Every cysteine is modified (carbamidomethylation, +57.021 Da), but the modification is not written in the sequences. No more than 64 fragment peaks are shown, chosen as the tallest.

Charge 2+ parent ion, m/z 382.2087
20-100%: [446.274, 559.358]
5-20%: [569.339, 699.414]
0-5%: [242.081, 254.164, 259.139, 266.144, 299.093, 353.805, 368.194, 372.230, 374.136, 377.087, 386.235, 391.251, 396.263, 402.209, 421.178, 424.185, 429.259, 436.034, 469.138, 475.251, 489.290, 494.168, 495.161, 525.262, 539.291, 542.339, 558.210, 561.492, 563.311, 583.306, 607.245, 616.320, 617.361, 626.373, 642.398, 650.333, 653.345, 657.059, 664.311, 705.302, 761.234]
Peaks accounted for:
y2-NH3 259.139
y3-NH3 372.230
y4 446.274
y5-NH3 542.339
y5 559.358
y6-CH4SO 642.398
Peptide: GM(ox)LGITR
Reliability: toss-up
Next best: none found

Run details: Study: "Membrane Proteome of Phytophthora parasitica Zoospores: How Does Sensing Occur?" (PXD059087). The sample under study is from Phytophthora nicotianae. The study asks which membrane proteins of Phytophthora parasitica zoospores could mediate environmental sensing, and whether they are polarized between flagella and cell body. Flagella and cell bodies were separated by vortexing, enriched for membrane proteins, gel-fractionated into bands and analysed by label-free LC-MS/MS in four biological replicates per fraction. Conditions of this sample: material: zoospore cell body membrane fraction; time: zoospore stage; medium: V8 liquid medium, then 2% water agar for 7 days, zoospores released in water; extract: membrane-enriched (Mem-PER), SDS-PAGE gel band in-gel tryptic digest. The enzyme used for digestion was trypsin. MS/MS acquired on timsTOF Pro.